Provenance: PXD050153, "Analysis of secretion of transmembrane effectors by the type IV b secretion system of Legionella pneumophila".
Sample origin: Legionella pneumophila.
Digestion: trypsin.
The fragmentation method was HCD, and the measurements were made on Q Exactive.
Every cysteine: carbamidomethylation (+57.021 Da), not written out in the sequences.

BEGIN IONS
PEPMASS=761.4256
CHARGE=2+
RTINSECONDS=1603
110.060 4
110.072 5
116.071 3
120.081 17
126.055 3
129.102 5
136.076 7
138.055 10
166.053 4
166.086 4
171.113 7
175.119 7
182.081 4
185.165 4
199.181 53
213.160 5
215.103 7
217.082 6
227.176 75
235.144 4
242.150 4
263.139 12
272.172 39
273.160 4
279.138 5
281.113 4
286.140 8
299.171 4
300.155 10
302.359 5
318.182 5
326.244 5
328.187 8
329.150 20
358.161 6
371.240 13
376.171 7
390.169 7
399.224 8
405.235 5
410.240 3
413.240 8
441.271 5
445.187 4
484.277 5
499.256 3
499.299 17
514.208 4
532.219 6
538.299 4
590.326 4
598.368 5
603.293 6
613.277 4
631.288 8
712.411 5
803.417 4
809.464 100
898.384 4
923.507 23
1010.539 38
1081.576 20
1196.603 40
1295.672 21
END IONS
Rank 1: ILVDASNPNVQVPR (firm)
Modifications: none
Error: +3.6 ppm
Explained intensity: 68%
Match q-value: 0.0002
Neutral mass: 1520.837 Da
Termini: one end was not made by the enzyme
Stretches of unproven order: none
Explained peaks:
809.464,y7
227.176,b2
199.181,a2
1196.603,y11
272.172,y2
1010.539,y9
923.507,y8
1295.672,y12
1081.576,y10
499.299,y4
371.240,y3
399.224,internal LVDA
286.140,internal VDA
328.187,internal LVD
175.119,y1
215.103,internal VD
712.411,y6
441.271,b4
598.368,y5
405.235,y7^2
326.244,b3
213.160,internal LV
185.165,internal LV-CO
538.299,internal PNVQV